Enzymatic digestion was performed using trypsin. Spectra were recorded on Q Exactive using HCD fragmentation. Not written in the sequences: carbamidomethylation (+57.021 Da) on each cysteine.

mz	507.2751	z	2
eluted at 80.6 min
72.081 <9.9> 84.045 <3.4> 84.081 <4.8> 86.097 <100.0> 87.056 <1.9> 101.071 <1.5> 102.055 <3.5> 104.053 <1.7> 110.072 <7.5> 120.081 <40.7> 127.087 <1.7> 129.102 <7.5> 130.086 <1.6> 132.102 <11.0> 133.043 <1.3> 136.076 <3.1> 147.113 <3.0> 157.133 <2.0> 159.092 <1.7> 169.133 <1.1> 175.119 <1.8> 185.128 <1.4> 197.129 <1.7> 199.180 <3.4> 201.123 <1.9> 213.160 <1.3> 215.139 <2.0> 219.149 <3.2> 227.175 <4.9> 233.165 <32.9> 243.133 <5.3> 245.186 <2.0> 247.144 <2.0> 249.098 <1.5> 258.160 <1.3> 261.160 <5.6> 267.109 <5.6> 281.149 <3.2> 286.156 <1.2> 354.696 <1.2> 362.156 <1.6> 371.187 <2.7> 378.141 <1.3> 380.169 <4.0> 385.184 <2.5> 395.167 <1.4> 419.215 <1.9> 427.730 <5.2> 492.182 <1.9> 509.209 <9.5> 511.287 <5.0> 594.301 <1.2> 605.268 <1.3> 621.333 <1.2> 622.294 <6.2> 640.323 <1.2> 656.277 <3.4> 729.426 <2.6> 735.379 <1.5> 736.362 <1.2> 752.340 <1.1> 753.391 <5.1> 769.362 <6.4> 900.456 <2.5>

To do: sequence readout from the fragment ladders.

The precursor at m/z 507.2751, charge 2+, has a neutral mass of 1012.536 Da.

y ions: C-terminus first, starting mass water plus a proton (19.018):
y1 132.102: +113.084 = L/I
y2 245.186: +113.084 = L/I
y4 511.287: +266.101 = a gap that fits E + H (order open)
y6 753.391: +242.104 = a gap that fits N + Q (order open)
y7 900.456: +147.065 = F
Subtracting the last y ion from MH+: 113.09 = L/I

b-ion ladder, read starting at the N-terminus, from a single proton (1.007):
b2 261.160: +260.153 = a gap that fits F + L/I (order open)
b(n) 640.323: +379.163 = a gap, not read here
b(n) 769.362: +129.039 = E
From the final b ion to the whole peptide (MH+ minus water): 226.17 = maybe L/I + L/I

The complement of y 511.287 lies 137.06 from b 640.323: H

From these steps alone: LF[242.104 Da]HELL. Each L may be isoleucine.

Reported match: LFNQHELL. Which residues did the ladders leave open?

242.104: NQ, 242.102 by calculation
Total: 1012.534 Da calculated, 1012.536 Da from the precursor.

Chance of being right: 99%
Fragment annotation: Imm-E-H2O at 84.045, Imm-L/I at 86.097, Imm-N at 87.056, Imm-Q at 101.071, Imm-E at 102.055, Imm-H at 110.072, Imm-F at 120.081, y1+ at 132.102, internal EL-CO at 215.139, y2-H2O+ at 227.175, a2+ at 233.165, internal EL at 243.133, y2+ at 245.186, y4-H2O++ at 247.144, internal HE-H2O at 249.098, b2+ at 261.160, internal HE at 267.109, internal NQH at 380.169, b6++ at 385.184, internal QHE at 395.167, internal NQHE at 509.209, y4+ at 511.287, y5-H2O+ at 621.333, b5+ at 640.323, y6-H2O+ at 735.379, y6-NH3+ at 736.362, b6-NH3+ at 752.340, y6+ at 753.391, b6+ at 769.362, y7+ at 900.456